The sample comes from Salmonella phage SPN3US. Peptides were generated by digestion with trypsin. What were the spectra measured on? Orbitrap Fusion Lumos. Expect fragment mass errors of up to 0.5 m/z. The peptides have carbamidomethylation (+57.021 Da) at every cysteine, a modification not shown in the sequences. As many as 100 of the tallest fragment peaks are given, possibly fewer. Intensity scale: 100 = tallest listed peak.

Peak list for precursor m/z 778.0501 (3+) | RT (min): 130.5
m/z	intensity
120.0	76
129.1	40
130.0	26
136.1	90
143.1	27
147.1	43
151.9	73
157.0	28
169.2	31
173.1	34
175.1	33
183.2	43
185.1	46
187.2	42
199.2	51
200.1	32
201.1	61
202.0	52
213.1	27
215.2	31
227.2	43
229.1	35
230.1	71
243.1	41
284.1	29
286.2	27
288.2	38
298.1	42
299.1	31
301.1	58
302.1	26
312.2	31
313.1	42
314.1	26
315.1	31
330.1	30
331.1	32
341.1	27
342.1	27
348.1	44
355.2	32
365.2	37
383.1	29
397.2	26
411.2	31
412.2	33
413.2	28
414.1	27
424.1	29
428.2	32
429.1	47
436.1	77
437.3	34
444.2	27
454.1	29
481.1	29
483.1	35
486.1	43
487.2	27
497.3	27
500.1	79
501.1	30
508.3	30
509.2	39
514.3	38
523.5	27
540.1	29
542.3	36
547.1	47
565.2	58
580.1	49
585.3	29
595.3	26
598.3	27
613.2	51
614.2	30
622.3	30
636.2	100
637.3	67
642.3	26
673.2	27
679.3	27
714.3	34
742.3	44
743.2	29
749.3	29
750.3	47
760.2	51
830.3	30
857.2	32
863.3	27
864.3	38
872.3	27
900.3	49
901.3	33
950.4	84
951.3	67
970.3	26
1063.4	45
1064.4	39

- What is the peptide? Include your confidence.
  NDAQAIEEVEGLLSNIAEAW(diox)K
Confidence: highly likely

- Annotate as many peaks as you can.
  * 147.1 = y1
* 284.1 = b3-NH3
* 301.1 = b3
* 365.2 = y2
* 429.1 = b4
* 436.1 = y3
* 500.1 = b5
* 501.1 = b5 M+1
* 565.2 = y4
* 585.3 = a6
* 613.2 = b6
* 636.2 = y5
* 742.3 = b7
* 749.3 = y6
* 863.3 = y7
* 950.4 = y8
* 970.3 = b9
* 1063.4 = y9
* 1064.4 = y9 M+1

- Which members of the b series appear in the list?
  b3, b4, b5, b6, b7 and b9.